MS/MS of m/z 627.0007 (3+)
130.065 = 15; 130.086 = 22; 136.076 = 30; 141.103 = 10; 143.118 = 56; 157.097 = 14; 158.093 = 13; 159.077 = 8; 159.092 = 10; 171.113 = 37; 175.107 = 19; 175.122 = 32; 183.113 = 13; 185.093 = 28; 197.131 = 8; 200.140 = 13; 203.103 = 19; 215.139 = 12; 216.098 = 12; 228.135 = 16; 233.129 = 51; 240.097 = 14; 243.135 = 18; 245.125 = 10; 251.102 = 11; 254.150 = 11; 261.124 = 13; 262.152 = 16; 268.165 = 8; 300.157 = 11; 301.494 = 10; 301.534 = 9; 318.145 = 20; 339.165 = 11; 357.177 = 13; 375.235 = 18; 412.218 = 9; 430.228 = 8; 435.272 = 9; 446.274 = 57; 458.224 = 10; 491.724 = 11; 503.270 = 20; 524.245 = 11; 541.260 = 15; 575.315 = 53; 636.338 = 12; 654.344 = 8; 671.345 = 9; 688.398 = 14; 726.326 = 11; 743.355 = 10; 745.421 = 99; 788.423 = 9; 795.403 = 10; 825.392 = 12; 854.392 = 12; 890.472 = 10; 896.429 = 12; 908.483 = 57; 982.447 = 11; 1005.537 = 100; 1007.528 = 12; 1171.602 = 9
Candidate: TTGGLELTTPYGLEAISR (99%)
Modifications: none | Calculated mass: 1877.9735 Da | Error: +3.6 ppm | Bonds covered: 11 of 17 | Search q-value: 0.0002 | Protein match: Helix-turn-helix domain-containing protein (OGH68_12710, A0ABY6I5Z3) | Position in protein: 69-86 | Measured neutral mass: 1877.980 Da
Assigned peaks:
136.076  imm(Y)
143.118  GL-CO internal
158.093  y1-NH3
159.077  TG internal
171.113  GL internal
175.107  a2
175.122  y1
185.093  b2-H2O
203.103  b2
215.139  LT internal
216.098  TGG internal
228.135  GGL internal
233.129  PY-CO internal
243.135  LE internal
245.125  y2-NH3
261.124  PY internal
262.152  y2
300.157  GLE internal
318.145  PYG internal
357.177  GGLE internal
375.235  y3
412.218  b5-H2O
430.228  b5
446.274  y4
503.270  y9++
541.260  b6-H2O
575.315  y5
654.344  b7-H2O
688.398  y6
745.421  y7
890.472  y8-H2O
908.483  y8
1005.537  y9

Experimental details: Origin (species): Streptomyces peucetius subsp. caesius. The digest was prepared with trypsin. Run on Q Exactive HF, fragmented with HCD.